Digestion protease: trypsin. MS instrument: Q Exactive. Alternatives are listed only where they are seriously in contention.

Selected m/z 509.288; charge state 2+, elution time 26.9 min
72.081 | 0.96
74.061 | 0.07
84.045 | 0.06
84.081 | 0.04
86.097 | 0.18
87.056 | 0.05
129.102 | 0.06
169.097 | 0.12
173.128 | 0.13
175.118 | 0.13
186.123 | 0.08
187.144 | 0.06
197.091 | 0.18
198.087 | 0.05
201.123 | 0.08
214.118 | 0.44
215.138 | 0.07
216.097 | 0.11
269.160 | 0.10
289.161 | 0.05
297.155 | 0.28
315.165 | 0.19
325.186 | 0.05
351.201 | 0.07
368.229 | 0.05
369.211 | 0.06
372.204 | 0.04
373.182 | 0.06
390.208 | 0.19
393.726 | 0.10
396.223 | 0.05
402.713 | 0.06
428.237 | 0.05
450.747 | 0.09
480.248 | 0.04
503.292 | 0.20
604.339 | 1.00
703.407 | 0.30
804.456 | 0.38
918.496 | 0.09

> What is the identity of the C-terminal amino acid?
R, that is, arginine.

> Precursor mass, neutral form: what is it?
1016.561 Da, the result of (m/z minus 1.00728) times 2.

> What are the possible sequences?
VNTVTITNR
Chance of being right: 0.99
Other possibilities: none close

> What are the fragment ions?
175.118: y(1)
289.161: y(2)
390.208: y(3)
503.292: y(4)
604.339: y(5)
703.407: y(6)
804.456: y(7)
918.496: y(8)
214.118: b(2)
315.165: b(3)
373.182: y(3)-NH3
393.726: y(7)-H2O²⁺
450.747: y(8)-H2O²⁺
197.091: b(2)-NH3
297.155: b(3)-H2O
396.223: b(4)-H2O
186.123: a(2)
173.128: int. TV-CO
187.144: int. TI-CO
198.087: int. NT-H2O
201.123: int. TV
215.138: int. TI
216.097: int. NT
72.081: imm. V
74.061: imm. T
86.097: imm. L/I
87.056: imm. N

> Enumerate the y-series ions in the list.
y1, y2, y3, y4, y5, y6, y7 and y8.

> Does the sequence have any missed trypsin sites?
No.

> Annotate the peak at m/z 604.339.
m/z 604.339 is y(5): the last 5 residues (TITNR), charge 1+.